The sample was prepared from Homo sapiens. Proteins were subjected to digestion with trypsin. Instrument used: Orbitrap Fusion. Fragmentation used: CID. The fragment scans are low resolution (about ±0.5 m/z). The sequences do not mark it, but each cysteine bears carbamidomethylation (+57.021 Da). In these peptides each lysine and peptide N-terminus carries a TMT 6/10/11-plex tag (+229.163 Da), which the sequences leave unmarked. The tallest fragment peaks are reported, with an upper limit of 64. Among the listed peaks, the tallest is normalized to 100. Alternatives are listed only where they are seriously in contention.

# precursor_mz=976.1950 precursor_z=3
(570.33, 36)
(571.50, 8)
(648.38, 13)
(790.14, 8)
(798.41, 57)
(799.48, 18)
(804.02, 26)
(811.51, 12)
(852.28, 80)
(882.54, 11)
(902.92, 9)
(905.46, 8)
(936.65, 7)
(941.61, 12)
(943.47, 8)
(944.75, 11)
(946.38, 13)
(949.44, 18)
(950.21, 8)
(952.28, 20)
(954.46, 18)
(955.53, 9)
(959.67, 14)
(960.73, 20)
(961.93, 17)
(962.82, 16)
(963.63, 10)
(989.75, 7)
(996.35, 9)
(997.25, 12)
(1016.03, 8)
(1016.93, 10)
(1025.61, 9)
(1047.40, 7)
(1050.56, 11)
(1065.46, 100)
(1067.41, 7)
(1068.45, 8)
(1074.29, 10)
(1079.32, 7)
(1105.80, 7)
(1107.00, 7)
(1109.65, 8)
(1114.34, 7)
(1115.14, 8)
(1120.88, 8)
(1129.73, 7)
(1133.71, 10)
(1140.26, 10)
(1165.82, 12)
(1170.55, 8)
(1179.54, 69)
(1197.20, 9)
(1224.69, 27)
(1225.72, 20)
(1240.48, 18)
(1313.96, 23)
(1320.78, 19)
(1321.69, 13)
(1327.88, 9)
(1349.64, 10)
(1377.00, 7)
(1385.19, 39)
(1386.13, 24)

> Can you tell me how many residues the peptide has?
Number of residues: 23.

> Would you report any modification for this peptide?
No, there is none to report.

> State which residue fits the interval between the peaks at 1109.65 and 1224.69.
The residue mass of aspartate (D) is 115.03, which matches the gap of 115.04.

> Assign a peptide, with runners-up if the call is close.
AFSLYANIDILRPYFDVEPAQVR
Confidence: 99%
Alternative assignments: nothing close

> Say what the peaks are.
570.33 [y5], 798.41 [y7], 1140.26 [y19 2+], 1240.48 [y21 2+], 1313.96 [y22 2+], 648.38 [b4], 811.51 [b5], 882.54 [b6], 1109.65 [b8], 1224.69 [b9], 804.02 [b12 2+], 1065.46 [b16 2+], 1179.54 [b18 2+], 1377.00 [b22 2+], 1105.80 [b17-H2O 2+], 852.28 [y14 2+ or b13 2+], 1320.78 [y11 or b10-NH3], 571.50 [y5 isotope], 799.48 [y7 isotope], 1225.72 [b9 isotope]